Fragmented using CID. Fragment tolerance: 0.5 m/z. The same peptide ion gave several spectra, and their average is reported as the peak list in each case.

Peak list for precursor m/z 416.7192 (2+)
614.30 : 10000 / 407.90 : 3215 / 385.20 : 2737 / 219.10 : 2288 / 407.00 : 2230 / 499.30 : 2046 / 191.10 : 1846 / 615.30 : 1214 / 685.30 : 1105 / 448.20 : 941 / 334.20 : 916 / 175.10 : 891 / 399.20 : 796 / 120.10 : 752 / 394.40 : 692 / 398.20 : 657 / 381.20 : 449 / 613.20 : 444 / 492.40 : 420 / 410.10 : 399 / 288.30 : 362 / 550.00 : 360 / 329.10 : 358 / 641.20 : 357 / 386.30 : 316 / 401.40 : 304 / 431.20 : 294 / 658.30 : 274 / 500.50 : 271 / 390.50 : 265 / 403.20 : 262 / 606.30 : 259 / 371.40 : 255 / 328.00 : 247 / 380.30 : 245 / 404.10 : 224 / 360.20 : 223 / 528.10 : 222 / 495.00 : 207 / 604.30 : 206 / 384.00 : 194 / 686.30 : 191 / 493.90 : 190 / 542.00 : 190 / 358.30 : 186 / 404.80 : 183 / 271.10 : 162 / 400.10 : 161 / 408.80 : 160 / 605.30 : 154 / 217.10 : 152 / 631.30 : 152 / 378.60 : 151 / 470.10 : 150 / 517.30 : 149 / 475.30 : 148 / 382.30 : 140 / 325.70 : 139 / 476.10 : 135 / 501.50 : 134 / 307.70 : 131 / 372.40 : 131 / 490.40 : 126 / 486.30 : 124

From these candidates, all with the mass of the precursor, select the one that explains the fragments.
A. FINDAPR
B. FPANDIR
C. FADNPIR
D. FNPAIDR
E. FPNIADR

C, i.e. FADNPIR. Ion types: b and y; matched: 4 for A, 6 for B, 11 for C, 4 for D and 3 for E.

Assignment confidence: 99%
Explained peaks: 175.10 [y1], 191.10 [a2], 219.10 [b2], 288.30 [y2], 334.20 [b3], 385.20 [y3], 386.30 [y3 M+1], 407.90 [parent-H2O++], 431.20 [b4-NH3], 448.20 [b4], 499.30 [y4], 528.10 [b5-NH3], 614.30 [y5], 615.30 [y5 M+1], 641.20 [b6-NH3], 658.30 [b6], 685.30 [y6], 686.30 [y6 M+1]